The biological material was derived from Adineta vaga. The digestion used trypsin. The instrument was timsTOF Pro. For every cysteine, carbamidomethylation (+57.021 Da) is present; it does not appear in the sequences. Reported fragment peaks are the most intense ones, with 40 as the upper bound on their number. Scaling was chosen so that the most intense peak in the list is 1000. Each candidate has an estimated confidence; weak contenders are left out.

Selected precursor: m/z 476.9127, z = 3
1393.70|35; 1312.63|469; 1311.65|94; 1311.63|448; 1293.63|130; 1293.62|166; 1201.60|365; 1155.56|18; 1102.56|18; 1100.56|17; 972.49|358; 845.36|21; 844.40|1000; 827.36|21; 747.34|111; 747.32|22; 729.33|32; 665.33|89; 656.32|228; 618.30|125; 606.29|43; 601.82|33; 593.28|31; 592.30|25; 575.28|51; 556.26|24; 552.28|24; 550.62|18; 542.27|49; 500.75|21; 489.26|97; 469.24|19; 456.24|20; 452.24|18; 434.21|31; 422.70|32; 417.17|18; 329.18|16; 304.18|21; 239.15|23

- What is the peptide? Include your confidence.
  VQTQKPEEWQR
Assignment confidence: high

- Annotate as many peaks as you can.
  {"b3": 329.18, "y6++": 422.70, "y3": 489.26, "y8-NH3++": 542.27, "y9-H2O++": 592.30, "y4": 618.30, "y10-H2O++": 656.32, "y10++": 665.33, "y5-H2O": 729.33, "y5": 747.34, "y6-NH3": 827.36, "y6": 844.40, "y7": 972.49, "y8": 1100.56, "y9": 1201.60, "y10-H2O": 1311.65, "y10-NH3": 1312.63}

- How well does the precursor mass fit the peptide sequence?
  The m/z should be 476.9125 in theory, so the error is +0.4 ppm.

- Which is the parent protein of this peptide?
  Oxidoreductase (EDS130_LOCUS6076, A0A813UMC7, Adineta ricciae), residues 95 to 105; it is shared, with other genes numbering 1.

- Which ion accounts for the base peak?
  The ion observed at m/z 844.40 is y6. It represents the last 6 residues (PEEWQR), charge 1+.